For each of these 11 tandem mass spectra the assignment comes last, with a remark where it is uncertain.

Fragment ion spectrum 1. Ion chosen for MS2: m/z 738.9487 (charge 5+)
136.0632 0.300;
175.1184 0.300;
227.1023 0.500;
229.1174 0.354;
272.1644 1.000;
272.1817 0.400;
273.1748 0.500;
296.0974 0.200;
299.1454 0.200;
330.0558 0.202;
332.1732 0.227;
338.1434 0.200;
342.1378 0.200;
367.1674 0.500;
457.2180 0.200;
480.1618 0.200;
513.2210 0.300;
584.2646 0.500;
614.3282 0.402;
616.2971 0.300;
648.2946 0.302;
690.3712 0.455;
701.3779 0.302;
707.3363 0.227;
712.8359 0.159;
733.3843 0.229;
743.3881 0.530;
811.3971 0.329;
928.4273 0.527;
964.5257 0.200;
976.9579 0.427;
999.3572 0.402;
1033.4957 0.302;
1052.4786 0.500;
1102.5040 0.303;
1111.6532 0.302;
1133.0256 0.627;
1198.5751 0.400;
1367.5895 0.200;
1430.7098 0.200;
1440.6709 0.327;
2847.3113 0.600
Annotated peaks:
175.1184	y1
367.1674	b4-H2O
513.2210	b5
584.2646	b6
614.3282	y5
1052.4786	b10
1102.5040	y29+++
1198.5751	y11
1440.6709	y25++
Candidate peptides:
1) TPEGQAPEEIIM[Oxidation]DQHEEIEAVEPEASAEQVDPR via the M+1 peak	0.90
Chemical formula: C154H241N41O62S; Bonds covered: 8 of 32; Protein match: Protein GrpE (grpE, Q7ABI1); Position in protein: 8-40

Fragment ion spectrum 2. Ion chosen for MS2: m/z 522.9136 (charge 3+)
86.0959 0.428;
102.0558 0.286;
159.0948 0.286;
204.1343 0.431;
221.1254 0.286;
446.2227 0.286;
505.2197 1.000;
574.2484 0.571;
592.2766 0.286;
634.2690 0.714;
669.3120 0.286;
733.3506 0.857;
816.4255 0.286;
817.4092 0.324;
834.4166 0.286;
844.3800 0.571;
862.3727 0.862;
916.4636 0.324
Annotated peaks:
86.0959	immonium L/I
102.0558	immonium E
204.1343	y2
221.1254	a2
505.2197	y5
592.2766	b6
634.2690	y6
733.3506	y7
844.3800	y8-H2O
862.3727	y8
Candidate peptides:
1) FTGANTLEVEGEN[Deamidated]GK	0.90
Chemical formula: C66H103N17O27; Bonds covered: 6 of 14; Protein match: Dihydrolipoyl dehydrogenase (lpdA, P0A9P2); Position in protein: 119-133

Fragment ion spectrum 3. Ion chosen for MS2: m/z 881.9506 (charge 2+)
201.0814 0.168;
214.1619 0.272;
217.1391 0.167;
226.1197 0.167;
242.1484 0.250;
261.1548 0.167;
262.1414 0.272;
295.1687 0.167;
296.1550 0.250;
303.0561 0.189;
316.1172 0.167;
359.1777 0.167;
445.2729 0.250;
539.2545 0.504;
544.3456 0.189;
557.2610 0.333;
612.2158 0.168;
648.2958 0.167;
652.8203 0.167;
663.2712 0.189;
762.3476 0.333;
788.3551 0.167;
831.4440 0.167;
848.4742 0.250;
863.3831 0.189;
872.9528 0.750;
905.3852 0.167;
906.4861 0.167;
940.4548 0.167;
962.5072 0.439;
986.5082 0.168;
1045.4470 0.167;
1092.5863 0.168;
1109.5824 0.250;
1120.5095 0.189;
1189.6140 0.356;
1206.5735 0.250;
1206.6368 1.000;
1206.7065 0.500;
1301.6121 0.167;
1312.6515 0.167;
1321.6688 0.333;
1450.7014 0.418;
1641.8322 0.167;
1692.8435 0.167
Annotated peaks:
242.1484	b2
261.1548	y2
296.1550	b3-NH3
316.1172	internal-AED
445.2729	y4
539.2545	b5-H2O
544.3456	y5
557.2610	b5
652.8203	y11-NH3++
831.4440	y7-NH3
848.4742	y7
872.9528	prec-H2O++
962.5072	y8
1109.5824	y9
1189.6140	y10-NH3
1206.6368	y10
1321.6688	y11
1450.7014	y12
Candidate peptides:
1) QLAEDPFNNW[Trp->Kynurenin]VALNK	0.85
Chemical formula: C79H119N21O25; Bonds covered: 10 of 14; Protein match: Small ribosomal subunit protein bS1 (rpsA, P0AG69); Position in protein: 435-449

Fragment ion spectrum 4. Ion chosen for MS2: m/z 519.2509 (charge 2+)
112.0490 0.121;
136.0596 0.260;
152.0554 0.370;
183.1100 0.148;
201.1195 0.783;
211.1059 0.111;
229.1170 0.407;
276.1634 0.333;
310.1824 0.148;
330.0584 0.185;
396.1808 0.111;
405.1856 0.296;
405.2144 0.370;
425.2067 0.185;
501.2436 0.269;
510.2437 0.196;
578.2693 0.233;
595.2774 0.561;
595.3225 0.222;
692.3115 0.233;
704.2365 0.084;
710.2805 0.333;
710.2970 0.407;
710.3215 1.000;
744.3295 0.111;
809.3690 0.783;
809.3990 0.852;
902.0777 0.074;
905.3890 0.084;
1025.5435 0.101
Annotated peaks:
201.1195	a2
211.1059	b2-H2O
229.1170	b2
276.1634	y2
396.1808	y6-H2O++
405.1856	y6++
405.2144	y3
425.2067	b4-H2O
510.2437	prec-H2O++
595.2774	y4
692.3115	y5-H2O
710.3215	y5
744.3295	b6-H2O
809.3690	y6
Candidate peptides:
1) EVVDW[Trp->Kynurenin]ETR	0.90
Chemical formula: C44H68N12O17; Bonds covered: 5 of 7; Protein match: UPF0337 protein YjbJ (yjbJ, P68207); Position in protein: 57-64

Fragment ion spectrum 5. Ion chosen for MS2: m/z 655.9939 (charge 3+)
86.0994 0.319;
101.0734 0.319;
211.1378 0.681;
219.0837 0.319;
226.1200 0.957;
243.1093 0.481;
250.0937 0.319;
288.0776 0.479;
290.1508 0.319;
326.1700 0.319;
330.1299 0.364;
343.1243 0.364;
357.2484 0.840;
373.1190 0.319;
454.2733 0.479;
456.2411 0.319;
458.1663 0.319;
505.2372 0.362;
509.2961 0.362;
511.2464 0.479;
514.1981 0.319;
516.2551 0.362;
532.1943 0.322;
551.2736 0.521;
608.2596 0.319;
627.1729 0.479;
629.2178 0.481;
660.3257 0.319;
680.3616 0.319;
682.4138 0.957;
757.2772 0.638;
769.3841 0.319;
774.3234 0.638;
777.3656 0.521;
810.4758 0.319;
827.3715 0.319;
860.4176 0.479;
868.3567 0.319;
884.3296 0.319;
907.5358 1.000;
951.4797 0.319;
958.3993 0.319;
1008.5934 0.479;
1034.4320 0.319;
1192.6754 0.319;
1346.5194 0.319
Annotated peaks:
86.0994	immonium L/I
288.0776	b3
357.2484	y3
454.2733	y8++
514.1981	b5-H2O
629.2178	b6-NH3
682.4138	y6
757.2772	b7-NH3
774.3234	b7
810.4758	y7
907.5358	y8
958.3993	b9
1008.5934	y9
1192.6754	y11
Candidate peptides:
1) N[Deamidated]GDMLNQPSTPQPDIPLK	0.85
Chemical formula: C84H136N22O30S; Bonds covered: 7 of 17; Protein match: Uncharacterized protein YhhA (yhhA, P0ADX7); Position in protein: 125-142

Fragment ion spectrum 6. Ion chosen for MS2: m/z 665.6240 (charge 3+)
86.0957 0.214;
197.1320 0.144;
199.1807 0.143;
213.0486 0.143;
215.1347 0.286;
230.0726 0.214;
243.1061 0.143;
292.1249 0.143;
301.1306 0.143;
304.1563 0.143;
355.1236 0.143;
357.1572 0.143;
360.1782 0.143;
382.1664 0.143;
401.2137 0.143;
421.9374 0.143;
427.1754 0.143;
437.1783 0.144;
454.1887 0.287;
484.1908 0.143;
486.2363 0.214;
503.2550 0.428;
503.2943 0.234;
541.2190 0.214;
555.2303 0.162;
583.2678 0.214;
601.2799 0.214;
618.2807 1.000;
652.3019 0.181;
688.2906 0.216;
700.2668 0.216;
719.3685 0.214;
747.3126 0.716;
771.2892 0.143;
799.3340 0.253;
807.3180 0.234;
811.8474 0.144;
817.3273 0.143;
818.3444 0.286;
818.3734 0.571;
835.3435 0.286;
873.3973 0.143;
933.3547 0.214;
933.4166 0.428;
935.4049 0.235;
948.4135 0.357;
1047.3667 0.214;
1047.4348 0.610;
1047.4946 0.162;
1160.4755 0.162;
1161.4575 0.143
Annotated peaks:
86.0957	immonium L/I
301.1306	y5-NH3++
304.1563	y2
454.1887	b5-H2O
486.2363	y4-NH3
503.2550	y4
618.2807	y5
688.2906	b7-H2O
747.3126	y6
817.3273	b8-H2O
818.3734	y7
835.3435	b8
933.4166	y17++
948.4135	b9
1047.4348	y9
1160.4755	b11-NH3
Candidate peptides:
1) EIGN[Deamidated]GFSELNDAEDQAER	0.80

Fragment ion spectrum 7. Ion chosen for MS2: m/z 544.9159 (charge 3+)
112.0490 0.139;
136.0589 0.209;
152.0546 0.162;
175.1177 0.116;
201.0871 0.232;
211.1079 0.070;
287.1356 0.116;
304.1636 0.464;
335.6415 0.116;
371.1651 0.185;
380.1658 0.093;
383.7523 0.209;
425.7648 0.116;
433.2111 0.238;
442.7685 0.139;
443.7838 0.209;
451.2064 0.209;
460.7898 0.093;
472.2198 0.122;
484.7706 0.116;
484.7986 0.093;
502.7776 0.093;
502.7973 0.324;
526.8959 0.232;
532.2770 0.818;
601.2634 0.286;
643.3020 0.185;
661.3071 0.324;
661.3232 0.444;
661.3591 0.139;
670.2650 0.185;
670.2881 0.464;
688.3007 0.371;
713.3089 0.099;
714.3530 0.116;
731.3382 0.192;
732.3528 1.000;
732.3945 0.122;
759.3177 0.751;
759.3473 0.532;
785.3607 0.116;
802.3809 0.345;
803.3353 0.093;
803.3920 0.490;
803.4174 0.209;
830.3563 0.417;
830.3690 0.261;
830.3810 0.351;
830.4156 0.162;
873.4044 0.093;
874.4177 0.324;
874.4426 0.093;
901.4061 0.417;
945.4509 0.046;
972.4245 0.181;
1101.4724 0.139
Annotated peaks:
175.1177	y1
201.0871	internal-AE
287.1356	y2-NH3
304.1636	y2
335.6415	b5-H2O++
371.1651	b6-H2O++
380.1658	b6++
433.2111	y3
451.2064	b8++
472.2198	b3
532.2770	y4
601.2634	b4
643.3020	y5-H2O
661.3071	y5
670.2881	b5-H2O
688.3007	b5
714.3530	y6-H2O
731.3382	a6
732.3528	y6
759.3177	b6
803.3920	y7
830.3690	b7
873.4044	a8
874.4177	y8
901.4061	b8
945.4509	y9
972.4245	b9
1101.4724	b10
Candidate peptides:
1) [Carbamidomethyl]-REEESAAAAEVEER	0.40

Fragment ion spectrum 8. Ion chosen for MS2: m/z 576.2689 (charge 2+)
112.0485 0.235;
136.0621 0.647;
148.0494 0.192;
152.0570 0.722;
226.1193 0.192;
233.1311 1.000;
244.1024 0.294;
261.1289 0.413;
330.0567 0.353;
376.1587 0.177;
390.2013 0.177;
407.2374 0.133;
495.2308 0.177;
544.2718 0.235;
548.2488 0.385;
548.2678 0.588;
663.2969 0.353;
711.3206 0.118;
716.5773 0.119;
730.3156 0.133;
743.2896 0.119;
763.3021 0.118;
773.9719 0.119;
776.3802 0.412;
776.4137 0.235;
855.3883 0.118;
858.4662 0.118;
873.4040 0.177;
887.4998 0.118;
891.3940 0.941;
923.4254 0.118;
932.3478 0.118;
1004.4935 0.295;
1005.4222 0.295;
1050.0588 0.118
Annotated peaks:
233.1311	a2
261.1289	b2
376.1587	b3
390.2013	y3
544.2718	prec-CH4SO++
548.2678	y5
663.2969	y6
776.3802	y7
873.4040	y8-H2O
891.3940	b8
1004.4935	y9
1005.4222	b9
Candidate peptides:
1) M[Oxidation]IDLDGTENK	0.99
Chemical formula: C46H78N12O20S; Bonds covered: 8 of 9; Protein match: Enolase (eno, P0A6Q1); Position in protein: 94-103; Specificity: one end was not made by the enzyme

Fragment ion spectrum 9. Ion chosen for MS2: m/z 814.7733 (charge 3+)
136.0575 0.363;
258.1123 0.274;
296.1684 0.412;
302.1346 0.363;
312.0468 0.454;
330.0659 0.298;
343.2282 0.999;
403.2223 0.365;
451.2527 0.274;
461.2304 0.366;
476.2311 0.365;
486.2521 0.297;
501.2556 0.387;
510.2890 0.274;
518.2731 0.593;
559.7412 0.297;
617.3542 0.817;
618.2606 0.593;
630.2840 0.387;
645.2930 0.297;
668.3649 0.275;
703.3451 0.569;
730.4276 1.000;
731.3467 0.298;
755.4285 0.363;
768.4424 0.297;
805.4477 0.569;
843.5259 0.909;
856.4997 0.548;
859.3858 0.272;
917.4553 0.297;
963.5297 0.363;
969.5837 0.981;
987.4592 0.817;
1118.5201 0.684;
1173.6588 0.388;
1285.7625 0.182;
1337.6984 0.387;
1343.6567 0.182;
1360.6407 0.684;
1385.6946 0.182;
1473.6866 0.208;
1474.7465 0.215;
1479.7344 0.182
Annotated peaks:
343.2282	y3
501.2556	internal-IQQM
618.2606	b6
703.3451	a7
731.3467	b7
755.4285	y7
856.4997	y8
859.3858	b8
969.5837	y9
987.4592	b9
1118.5201	b10
1360.6407	b12
1473.6866	b13
Candidate peptides:
1) PGEGYNIQQMLEILTAQNVPVK	0.90
Chemical formula: C108H176N28O34S; Bonds covered: 10 of 21; Protein match: Protein YchN (ychN, P0AB53); Position in protein: 55-76

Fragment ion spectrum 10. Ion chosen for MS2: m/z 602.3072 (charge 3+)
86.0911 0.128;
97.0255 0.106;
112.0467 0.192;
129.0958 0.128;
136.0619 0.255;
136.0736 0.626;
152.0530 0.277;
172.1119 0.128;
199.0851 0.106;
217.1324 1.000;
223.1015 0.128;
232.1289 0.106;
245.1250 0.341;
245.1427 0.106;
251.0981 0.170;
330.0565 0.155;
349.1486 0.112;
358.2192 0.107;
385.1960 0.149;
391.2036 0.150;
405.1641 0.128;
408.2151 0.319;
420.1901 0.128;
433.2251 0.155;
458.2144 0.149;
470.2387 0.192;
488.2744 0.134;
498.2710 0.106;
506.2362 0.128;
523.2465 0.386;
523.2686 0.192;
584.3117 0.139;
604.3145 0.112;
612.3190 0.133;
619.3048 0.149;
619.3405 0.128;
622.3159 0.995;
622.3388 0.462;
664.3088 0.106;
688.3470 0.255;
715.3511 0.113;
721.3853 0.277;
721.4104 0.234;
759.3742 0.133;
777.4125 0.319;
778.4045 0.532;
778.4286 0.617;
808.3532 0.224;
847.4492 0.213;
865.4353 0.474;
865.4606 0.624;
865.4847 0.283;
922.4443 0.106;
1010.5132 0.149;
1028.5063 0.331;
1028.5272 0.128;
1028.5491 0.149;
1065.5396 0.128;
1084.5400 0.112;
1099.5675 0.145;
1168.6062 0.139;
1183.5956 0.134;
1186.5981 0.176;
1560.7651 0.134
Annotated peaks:
136.0736	immonium Y
349.1486	internal-GGFS
358.2192	b3
391.2036	y3-NH3
433.2251	y8++
506.2362	y9-NH3++
523.2465	y4
604.3145	y5-H2O
622.3159	y5
688.3470	b7-H2O
715.3511	y14-H2O++
721.3853	y6
759.3742	b8-H2O
778.4045	y7
865.4353	y8
922.4443	b9-H2O
1010.5132	y9-H2O
1028.5063	y9
1183.5956	b12
1560.7651	y15
Candidate peptides:
1) MIIGGFSAYSGVVDW[Trp->Kynurenin]AK	0.85
Chemical formula: C83H125N19O24S; Bonds covered: 8 of 16; Protein match: Serine hydroxymethyltransferase (glyA, Q8XA55); Position in protein: 169-185

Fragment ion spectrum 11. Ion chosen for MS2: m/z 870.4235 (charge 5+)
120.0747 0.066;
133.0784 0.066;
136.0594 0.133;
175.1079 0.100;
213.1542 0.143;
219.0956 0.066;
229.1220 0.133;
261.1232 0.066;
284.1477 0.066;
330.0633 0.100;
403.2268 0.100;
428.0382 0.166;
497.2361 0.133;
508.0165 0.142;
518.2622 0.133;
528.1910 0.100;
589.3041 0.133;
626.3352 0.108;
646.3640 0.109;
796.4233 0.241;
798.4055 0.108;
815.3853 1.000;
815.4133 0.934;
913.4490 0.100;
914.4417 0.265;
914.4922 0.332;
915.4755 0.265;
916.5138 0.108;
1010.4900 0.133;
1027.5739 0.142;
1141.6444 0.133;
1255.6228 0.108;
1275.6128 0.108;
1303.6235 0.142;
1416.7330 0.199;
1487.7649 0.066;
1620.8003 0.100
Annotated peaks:
403.2268	y3
518.2622	y4
815.3853	y7
914.4417	y8
1255.6228	y11
1303.6235	b12
Candidate peptides:
1) IVEDMASGLSHYLADQGFDSLQEMVGLANNNIVPAEDLDR via the M+1 peak	0.35
2) IVEDMASGLSHYLADQGFDSLQEMVGLAN[Deamidated]NNIVPAEDLDR	0.15
The 1 Da shift has two readings: isotope or deamidation.

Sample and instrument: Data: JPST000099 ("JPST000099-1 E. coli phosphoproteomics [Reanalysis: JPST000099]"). Sample organism: Escherichia coli. Enzyme: trypsin. Analysis was carried out on TripleTOF 5600.